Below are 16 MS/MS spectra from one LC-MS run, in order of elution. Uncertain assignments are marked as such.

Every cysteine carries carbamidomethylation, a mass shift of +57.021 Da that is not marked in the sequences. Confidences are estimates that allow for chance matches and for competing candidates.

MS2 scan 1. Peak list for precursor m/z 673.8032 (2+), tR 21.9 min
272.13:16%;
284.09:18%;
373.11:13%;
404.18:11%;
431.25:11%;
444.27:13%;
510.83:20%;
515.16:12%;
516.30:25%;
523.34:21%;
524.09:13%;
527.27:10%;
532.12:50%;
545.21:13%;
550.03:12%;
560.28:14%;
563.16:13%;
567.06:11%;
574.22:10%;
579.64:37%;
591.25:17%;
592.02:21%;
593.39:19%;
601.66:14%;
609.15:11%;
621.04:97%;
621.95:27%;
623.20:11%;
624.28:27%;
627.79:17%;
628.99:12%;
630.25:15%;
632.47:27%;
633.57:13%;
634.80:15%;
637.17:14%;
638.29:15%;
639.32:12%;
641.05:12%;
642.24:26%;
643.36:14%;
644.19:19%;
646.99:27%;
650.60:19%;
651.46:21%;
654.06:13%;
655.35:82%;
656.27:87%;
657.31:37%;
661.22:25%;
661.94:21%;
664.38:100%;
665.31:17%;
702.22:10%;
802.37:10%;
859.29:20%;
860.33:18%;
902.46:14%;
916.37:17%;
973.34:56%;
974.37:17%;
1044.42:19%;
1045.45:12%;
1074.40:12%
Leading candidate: STIAGGGGGDDDAPR selected as M+1 [99%]
Mods: none
Chemical formula: C52H84N18O24
Calculated mass: 1344.5906 Da
Precursor neutral mass: 1345.592 Da (M+1 peak)
Peak annotations:
- 272.13: y2
- 284.09: b3-H2O
- 373.11: b4
- 579.64: y13++
- 664.38: precursor-H2O++
- 802.37: y8
- 859.29: y9
- 916.37: y10
- 973.34: y11
- 974.37: y11 isotope
- 1044.42: y12
- 1045.45: y12 isotope
- 1074.40: b13

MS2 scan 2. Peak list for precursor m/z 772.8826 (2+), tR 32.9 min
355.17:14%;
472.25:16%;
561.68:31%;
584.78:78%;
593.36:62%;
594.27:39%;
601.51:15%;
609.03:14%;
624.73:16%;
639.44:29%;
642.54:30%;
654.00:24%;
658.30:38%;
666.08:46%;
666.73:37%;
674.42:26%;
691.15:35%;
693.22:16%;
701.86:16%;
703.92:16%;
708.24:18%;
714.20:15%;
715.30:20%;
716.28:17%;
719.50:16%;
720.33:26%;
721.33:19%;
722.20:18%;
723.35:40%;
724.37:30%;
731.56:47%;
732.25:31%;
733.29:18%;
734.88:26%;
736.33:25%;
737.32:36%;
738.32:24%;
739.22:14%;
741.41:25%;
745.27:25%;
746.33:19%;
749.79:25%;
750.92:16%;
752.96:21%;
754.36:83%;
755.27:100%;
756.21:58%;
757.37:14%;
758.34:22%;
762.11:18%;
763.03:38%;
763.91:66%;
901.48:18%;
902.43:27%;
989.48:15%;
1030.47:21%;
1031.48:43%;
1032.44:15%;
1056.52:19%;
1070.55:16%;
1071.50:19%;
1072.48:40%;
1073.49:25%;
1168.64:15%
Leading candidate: VLYHEDLNSPEAR selected as M+2 [60%] / other [40%]
Precursor neutral mass: 1543.751 Da (M+2 peak)
Peak annotations:
- 472.25: y4
- 642.54: b5
- 666.08: y11++
- 763.03: precursor-H2O++
- 901.48: y8
- 1030.47: y9
- 1071.50: b9
- 1168.64: b10

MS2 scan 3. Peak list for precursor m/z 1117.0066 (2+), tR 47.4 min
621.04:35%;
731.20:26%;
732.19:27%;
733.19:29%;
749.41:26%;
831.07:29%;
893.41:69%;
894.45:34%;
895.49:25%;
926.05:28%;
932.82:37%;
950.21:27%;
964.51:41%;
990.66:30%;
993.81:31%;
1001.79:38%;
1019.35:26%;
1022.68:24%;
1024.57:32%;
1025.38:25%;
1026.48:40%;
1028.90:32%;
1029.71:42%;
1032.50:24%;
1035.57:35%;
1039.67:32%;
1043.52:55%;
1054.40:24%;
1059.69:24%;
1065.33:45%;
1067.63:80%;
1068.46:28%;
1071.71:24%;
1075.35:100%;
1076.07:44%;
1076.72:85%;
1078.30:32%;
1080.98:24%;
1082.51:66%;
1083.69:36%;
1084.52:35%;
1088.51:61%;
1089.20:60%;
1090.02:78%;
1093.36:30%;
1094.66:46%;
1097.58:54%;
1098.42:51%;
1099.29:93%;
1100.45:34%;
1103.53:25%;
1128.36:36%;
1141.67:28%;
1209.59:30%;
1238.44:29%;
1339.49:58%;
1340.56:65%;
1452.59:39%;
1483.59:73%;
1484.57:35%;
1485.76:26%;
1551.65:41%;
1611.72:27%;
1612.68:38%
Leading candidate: HAAQLCVLAEDCDQPDYVK selected as M+1 [70%] / HAAQICVLAEDCDQPDYVK selected as M+1 [25%]
Precursor neutral mass: 2231.999 Da (M+1 peak)
Peak annotations for the first candidate:
- 749.41: y6
- 893.41: b8
- 894.45: b8 isotope
- 964.51: b9
- 1093.36: b10
- 1339.49: y11
- 1452.59: y12
- 1483.59: b13
- 1484.57: b13 isotope
- 1551.65: y13
- 1611.72: b14

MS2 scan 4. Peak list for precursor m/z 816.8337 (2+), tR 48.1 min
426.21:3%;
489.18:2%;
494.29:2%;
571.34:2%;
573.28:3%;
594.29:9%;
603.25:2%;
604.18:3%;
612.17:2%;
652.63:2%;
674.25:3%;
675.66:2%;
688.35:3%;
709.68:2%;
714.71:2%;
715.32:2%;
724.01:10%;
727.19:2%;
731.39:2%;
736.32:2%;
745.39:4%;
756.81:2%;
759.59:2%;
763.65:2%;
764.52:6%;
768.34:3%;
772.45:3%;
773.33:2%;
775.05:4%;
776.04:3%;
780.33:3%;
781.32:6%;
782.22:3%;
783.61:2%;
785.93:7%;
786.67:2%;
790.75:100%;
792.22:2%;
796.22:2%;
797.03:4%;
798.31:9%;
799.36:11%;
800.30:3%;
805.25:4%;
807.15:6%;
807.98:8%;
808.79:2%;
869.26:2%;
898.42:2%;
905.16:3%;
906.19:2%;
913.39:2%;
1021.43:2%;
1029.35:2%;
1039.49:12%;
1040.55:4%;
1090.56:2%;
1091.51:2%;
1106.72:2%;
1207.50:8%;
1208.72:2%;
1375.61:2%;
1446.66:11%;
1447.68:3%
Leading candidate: FYDDADCAANWQR selected as M+1 [90%]
Mods: only the fixed ones
Chemical formula: C70H94N20O24S
Calculated mass: 1630.6471 Da
Precursor neutral mass: 1631.653 Da (M+1 peak)
Peak annotations:
- 426.21: b3
- 594.29: b5-H2O
- 603.25: y4
- 674.25: y5
- 745.39: y6
- 869.26: b7-H2O
- 1091.51: y9

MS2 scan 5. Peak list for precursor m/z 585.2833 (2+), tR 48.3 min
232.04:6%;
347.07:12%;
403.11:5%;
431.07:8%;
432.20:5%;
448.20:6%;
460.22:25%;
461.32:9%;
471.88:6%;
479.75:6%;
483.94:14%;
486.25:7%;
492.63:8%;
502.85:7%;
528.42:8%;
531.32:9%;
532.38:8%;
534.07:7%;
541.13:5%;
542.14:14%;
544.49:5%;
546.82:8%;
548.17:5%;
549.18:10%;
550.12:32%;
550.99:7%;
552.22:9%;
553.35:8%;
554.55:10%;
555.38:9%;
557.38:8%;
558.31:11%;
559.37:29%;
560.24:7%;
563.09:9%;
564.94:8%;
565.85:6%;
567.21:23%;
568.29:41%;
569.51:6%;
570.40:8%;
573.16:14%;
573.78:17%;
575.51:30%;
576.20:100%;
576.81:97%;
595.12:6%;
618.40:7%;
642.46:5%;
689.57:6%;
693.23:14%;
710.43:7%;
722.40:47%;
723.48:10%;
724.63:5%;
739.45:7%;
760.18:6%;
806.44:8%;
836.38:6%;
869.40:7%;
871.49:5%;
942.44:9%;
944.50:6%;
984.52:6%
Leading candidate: QGDFYVIN(deam)GR [98%]
Mods: deamidation on N8
Chemical formula: C52H76N14O17
Calculated mass: 1168.5513 Da
Precursor error: +0.6 ppm
Precursor neutral mass: 1168.552 Da
Peak annotations:
- 232.04: y2
- 347.07: y3
- 431.07: b4-NH3
- 448.20: b4
- 460.22: y4
- 461.32: y4 isotope
- 559.37: y5
- 560.24: y5 isotope
- 576.20: precursor-H2O++
- 693.23: b6-NH3
- 710.43: b6
- 722.40: y6
- 723.48: y6 isotope
- 806.44: b7-NH3
- 869.40: y7
- 984.52: y8

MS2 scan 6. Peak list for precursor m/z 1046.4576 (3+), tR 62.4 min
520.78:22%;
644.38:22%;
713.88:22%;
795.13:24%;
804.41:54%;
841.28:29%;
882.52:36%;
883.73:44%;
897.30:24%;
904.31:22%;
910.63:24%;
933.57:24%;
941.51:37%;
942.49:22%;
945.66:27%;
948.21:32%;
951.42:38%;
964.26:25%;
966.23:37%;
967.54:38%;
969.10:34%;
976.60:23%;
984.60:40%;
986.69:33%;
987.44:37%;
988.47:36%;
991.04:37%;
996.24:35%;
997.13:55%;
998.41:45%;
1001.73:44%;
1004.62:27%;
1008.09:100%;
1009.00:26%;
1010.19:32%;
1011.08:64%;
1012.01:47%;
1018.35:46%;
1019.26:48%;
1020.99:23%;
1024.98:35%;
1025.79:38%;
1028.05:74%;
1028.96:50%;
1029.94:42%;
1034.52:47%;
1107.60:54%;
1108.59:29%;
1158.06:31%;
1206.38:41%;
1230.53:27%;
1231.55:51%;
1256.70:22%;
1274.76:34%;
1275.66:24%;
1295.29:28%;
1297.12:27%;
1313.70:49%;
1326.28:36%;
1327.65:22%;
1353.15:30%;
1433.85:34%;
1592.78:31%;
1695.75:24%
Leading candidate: DGLMATHDEETANYFQGTDVHCVLCPR selected as M+1 [99%]
Mods: only the fixed ones
Chemical formula: C131H198N38O46S3
Calculated mass: 3135.3485 Da
Precursor neutral mass: 3136.351 Da (M+1 peak)
Peak annotations:
- 520.78: y8++
- 644.38: y5
- 795.13: y13++
- 804.41: y6
- 841.28: b8
- 933.57: y15++
- 941.51: y7
- 942.49: y7 isotope
- 951.42: y24+++
- 969.10: y16++
- 1008.09: y26+++
- 1206.38: y20++
- 1256.70: y10
- 1274.76: y21++
- 1313.70: y11
- 1353.15: b24++
- 1695.75: b15

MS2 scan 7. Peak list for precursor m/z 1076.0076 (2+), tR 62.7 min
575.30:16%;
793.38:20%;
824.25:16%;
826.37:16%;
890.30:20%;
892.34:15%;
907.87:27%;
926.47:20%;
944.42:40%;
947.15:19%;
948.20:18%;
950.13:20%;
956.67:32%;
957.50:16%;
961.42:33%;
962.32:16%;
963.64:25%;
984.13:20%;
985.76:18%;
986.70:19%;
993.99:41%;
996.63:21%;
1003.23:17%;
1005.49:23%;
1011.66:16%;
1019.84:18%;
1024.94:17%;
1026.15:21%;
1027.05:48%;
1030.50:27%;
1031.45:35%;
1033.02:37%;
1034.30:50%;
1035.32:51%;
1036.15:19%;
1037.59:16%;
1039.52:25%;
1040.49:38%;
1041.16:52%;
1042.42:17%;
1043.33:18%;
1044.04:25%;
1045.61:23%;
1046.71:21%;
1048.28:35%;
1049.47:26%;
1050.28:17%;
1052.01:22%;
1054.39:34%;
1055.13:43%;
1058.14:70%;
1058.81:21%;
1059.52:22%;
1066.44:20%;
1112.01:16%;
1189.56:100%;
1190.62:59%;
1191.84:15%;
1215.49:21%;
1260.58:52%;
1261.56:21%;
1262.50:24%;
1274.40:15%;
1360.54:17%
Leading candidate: ANCIDSTQAPEAVFAAEVEK selected as M+1 [85%] / other [15%]
Mods: only the fixed ones
Chemical formula: C91H144N24O34S
Calculated mass: 2148.9997 Da
Precursor neutral mass: 2150.001 Da (M+1 peak)
Peak annotations:
- 575.30: y5
- 793.38: y7
- 890.30: b8
- 892.34: y8
- 944.42: b9-NH3
- 961.42: b9
- 962.32: b9 isotope
- 963.64: y9
- 1040.49: y19++ or b10-H2O
- 1066.44: precursor-H2O++
- 1189.56: y11
- 1190.62: y11 isotope
- 1260.58: y12
- 1261.56: y12 isotope

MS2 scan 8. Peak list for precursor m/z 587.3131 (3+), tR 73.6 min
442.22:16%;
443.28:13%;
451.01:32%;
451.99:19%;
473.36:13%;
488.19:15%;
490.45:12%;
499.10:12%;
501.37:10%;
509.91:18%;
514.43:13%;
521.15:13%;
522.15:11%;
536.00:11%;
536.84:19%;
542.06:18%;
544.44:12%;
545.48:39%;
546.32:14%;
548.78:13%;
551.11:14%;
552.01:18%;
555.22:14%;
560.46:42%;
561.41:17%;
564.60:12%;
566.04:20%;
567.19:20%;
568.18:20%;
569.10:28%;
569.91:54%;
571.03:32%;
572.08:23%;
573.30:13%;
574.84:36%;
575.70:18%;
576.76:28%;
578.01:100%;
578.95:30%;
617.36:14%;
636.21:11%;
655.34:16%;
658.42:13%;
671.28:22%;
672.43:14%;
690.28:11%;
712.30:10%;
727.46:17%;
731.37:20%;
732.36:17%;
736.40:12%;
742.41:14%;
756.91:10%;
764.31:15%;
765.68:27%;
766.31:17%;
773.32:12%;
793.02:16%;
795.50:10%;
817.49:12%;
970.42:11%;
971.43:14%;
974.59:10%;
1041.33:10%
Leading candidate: LSEIQSGVQEAESLIR selected as M+1 [80%] / other [20%]
Precursor neutral mass: 1758.917 Da (M+1 peak)
Peak annotations:
- 473.36: y8++
- 488.19: y4
- 617.36: y5
- 658.42: b6
- 736.40: b14++
- 793.02: b15++
- 817.49: y7

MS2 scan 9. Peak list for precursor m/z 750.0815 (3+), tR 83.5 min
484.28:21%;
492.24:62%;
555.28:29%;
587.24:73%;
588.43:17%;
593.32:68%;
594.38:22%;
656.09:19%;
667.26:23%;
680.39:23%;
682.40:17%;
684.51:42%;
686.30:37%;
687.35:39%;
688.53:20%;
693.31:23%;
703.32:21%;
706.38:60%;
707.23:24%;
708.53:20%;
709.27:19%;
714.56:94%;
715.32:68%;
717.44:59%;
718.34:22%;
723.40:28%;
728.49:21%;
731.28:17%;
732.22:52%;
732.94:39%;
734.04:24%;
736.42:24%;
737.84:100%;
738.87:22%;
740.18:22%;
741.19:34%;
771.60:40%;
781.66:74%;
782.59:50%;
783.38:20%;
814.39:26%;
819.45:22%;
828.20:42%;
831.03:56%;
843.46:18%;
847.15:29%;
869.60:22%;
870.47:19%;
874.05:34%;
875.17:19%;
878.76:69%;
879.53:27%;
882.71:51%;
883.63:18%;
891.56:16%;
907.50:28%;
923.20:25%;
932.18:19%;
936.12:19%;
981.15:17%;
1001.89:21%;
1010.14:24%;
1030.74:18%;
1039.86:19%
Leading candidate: AVTLVAEPFTVENGLLTPTFK selected as M+1 [90%]
Mods: none
Chemical formula: C105H167N23O31
Calculated mass: 2246.2198 Da
Precursor neutral mass: 2247.223 Da (M+1 peak)
Peak annotations:
- 484.28: b5
- 492.24: y4
- 555.28: b6
- 593.32: y5
- 594.38: y5 isotope
- 684.51: b7
- 686.30: b13++
- 706.38: y6
- 707.23: y6 isotope
- 771.60: b15++
- 819.45: y7
- 828.20: b16++
- 847.15: y15++
- 878.76: b17++
- 882.71: y16++
- 932.18: y17++

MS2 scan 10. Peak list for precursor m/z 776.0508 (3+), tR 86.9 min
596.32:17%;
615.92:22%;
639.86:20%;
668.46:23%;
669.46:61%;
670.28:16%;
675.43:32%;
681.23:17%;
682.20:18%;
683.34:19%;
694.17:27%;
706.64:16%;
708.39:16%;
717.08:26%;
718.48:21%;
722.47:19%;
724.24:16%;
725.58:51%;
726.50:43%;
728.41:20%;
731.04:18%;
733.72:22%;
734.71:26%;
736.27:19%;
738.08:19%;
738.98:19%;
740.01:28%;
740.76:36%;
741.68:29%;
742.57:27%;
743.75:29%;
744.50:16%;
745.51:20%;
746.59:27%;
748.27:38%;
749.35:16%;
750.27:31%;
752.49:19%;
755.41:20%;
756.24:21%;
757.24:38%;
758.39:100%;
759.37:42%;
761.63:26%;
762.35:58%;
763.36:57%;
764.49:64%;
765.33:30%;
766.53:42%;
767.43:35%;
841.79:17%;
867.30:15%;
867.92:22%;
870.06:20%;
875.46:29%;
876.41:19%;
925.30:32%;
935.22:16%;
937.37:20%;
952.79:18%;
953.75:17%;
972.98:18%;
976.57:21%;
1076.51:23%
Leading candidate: TDFLDGILTAQYNENDLNLR selected as M+1 [45%] / other [55%]
Precursor neutral mass: 2325.131 Da (M+1 peak)
Peak annotations:
- 639.86: y10++
- 675.43: y11++
- 744.50: y6
- 762.35: b7
- 875.46: b8
- 876.41: b8 isotope
- 925.30: y16++
- 976.57: b9

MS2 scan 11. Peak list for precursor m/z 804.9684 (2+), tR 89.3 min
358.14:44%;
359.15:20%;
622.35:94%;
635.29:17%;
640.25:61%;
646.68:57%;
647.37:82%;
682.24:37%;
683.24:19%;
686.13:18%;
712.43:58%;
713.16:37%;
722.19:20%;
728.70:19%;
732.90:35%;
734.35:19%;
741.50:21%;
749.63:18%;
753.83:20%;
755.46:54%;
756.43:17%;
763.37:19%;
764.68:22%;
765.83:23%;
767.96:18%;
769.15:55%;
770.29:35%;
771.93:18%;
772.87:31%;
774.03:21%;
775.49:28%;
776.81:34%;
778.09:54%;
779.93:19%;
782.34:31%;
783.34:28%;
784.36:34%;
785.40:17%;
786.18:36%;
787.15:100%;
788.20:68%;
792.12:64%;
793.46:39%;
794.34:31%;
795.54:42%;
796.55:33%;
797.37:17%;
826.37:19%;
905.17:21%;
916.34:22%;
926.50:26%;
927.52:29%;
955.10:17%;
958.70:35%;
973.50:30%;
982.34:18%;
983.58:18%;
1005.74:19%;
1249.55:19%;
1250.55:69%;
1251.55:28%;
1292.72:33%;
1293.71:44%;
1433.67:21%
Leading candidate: unknown
Precursor neutral mass: 1607.922 Da

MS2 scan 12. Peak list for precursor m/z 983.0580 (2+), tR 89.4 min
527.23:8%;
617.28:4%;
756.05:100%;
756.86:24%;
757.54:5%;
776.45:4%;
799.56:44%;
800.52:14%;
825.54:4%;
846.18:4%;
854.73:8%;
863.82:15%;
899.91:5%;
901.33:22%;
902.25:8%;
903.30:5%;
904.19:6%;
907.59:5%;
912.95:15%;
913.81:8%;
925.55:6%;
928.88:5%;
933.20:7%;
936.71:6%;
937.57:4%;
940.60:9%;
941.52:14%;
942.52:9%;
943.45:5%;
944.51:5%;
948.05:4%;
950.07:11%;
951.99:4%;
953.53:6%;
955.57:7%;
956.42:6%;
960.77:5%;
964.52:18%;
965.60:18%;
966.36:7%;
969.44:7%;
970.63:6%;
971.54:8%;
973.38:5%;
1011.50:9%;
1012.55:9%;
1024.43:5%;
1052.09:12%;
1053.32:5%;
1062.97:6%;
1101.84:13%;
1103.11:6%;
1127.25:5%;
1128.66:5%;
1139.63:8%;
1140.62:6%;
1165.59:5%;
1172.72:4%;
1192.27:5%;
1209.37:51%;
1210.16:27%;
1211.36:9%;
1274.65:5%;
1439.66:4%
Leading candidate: ELGGLELIQAPLLDVEVR selected as M+1 [30%] / VVATWLAISAKHRTQQR [20%] / other [50%]
Precursor neutral mass: 1964.101 Da (M+1 peak)
Peak annotations for the first candidate:
- 617.28: y5
- 925.55: a9
- 940.60: y8
- 953.53: b9
- 1011.50: y9
- 1024.43: b10
- 1139.63: y10
- 1140.62: y10 isotope

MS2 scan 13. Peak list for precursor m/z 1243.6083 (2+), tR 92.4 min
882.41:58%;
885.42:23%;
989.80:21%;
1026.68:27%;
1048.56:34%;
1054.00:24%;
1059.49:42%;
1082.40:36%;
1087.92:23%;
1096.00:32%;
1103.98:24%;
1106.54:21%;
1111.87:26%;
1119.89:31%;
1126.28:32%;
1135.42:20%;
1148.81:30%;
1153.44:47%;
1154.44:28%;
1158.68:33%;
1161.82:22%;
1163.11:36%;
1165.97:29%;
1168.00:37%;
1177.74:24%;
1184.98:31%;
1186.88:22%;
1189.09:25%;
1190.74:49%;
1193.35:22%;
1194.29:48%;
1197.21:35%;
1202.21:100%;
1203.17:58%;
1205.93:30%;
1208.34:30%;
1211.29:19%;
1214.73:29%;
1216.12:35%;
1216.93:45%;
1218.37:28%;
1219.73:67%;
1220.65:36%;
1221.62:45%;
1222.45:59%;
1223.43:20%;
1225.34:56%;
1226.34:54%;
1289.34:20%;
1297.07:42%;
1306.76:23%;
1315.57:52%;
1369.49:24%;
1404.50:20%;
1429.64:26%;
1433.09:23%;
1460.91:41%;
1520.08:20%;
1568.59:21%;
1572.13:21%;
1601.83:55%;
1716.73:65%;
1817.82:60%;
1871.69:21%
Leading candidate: LGVGDNITN(deam)GDLYATVFENTLMK [90%]
Mods: deamidation on N9
Chemical formula: C109H172N26O38S
Calculated mass: 2485.2047 Da
Precursor error: -1.0 ppm
Precursor neutral mass: 2485.202 Da
Peak annotations:
- 882.41: y7
- 885.42: b9
- 1082.40: y9
- 1153.44: y10
- 1154.44: y10 isotope
- 1158.68: y21++
- 1315.57: b13-H2O
- 1404.50: b14
- 1429.64: y12
- 1601.83: y14
- 1716.73: y15
- 1817.82: y16

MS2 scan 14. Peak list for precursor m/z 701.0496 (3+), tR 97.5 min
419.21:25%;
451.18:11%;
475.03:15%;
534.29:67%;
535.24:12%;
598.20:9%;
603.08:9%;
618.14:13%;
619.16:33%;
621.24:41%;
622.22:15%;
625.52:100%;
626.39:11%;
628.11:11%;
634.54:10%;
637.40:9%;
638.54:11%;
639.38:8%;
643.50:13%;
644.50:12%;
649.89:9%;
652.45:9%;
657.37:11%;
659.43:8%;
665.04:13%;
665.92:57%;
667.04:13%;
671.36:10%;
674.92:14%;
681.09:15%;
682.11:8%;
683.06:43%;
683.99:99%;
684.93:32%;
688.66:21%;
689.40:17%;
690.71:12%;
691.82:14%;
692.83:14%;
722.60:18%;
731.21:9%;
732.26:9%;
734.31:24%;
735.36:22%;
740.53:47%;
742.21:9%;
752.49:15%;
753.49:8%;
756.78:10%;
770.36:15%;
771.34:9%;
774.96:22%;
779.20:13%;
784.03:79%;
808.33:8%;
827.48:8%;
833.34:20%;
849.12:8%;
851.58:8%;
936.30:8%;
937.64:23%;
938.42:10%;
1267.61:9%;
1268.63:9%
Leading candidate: EVDSLLLGAAQGLVLSDPFR selected as M+1 [99%]
Mods: none
Chemical formula: C94H154N24O30
Calculated mass: 2099.1263 Da
Precursor neutral mass: 2100.127 Da (M+1 peak)
Peak annotations:
- 419.21: y3
- 534.29: y4
- 535.24: y4 isotope
- 621.24: y5
- 622.22: y5 isotope
- 625.52: b13-H2O++
- 634.54: b13++
- 637.40: y12++
- 657.37: b6
- 665.92: y13++
- 674.92: b14-H2O++
- 683.99: b14++
- 722.60: y14++
- 734.31: y6
- 740.53: b15++
- 770.36: b7
- 771.34: b7 isotope
- 774.96: b16-H2O++
- 779.20: y15++
- 784.03: b16++
- 827.48: b8
- 833.34: y7
- 936.30: y18++
- 1267.61: b13

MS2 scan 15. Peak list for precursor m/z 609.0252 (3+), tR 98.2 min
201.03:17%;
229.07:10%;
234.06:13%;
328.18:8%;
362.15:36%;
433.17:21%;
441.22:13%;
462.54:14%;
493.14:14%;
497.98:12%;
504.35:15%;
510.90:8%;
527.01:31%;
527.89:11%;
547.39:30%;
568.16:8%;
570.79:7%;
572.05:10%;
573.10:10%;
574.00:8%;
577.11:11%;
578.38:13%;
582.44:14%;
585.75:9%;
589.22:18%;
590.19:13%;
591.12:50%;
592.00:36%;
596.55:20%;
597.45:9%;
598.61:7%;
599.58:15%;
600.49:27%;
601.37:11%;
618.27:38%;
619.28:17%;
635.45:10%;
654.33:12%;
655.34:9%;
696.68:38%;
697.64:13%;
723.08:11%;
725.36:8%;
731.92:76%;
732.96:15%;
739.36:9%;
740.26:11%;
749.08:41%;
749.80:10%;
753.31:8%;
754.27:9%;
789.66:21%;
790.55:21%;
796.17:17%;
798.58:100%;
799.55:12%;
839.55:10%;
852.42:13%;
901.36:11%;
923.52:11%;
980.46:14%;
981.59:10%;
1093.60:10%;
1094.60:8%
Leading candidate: DLVNLVVVAGLLNAAQSK selected as M+1 [99%]
Mods: none
Chemical formula: C81H142N22O25
Calculated mass: 1823.0516 Da
Precursor neutral mass: 1824.054 Da (M+1 peak)
Peak annotations:
- 201.03: a2
- 229.07: b2
- 234.06: y2
- 328.18: b3
- 362.15: y3
- 433.17: y4
- 462.54: b9++
- 504.35: y5
- 547.39: b11++
- 585.75: y12++
- 618.27: y6
- 619.28: y6 isotope
- 635.45: y13++
- 654.33: b6
- 696.68: b14++
- 723.08: b15-H2O++
- 731.92: b15++
- 749.08: y15++
- 753.31: b7
- 796.17: b16++
- 798.58: y16++
- 839.55: b17++
- 852.42: b8
- 901.36: y9
- 923.52: b9
- 980.46: b10
- 981.59: b10 isotope
- 1093.60: b11
- 1094.60: b11 isotope

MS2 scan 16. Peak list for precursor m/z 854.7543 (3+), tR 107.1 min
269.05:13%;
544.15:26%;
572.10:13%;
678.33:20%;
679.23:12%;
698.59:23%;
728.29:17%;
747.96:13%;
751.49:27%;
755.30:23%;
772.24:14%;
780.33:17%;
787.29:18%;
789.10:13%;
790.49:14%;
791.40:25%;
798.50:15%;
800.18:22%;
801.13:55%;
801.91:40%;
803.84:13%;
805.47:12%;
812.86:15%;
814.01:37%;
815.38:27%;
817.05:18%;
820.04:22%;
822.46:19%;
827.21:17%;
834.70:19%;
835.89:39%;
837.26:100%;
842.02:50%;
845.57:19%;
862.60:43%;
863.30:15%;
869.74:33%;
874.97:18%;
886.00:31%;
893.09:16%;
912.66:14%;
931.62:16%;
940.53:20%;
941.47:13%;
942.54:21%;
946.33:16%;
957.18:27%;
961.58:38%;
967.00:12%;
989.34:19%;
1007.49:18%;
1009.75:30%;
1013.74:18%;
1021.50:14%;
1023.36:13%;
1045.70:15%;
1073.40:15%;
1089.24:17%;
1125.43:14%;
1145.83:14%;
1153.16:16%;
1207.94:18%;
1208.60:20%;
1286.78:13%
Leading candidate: AEEDVSNIMVLAEQAVALEMEAAK selected as M+1 [90%]
Mods: none
Chemical formula: C108H181N27O40S2
Calculated mass: 2560.2401 Da
Precursor neutral mass: 2561.241 Da (M+1 peak)
Peak annotations:
- 544.15: b5
- 678.33: y6
- 787.29: y15++
- 791.40: y7
- 801.13: b15++
- 862.60: y8
- 886.00: b17++
- 942.54: b18++
- 961.58: y9
- 989.34: b9
- 1007.49: b19++
- 1009.75: y19++

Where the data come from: Peptides were generated by digestion with trypsin. Which fragmentation method? CID. Low-resolution MS/MS; allow 0.5 m/z on fragment masses.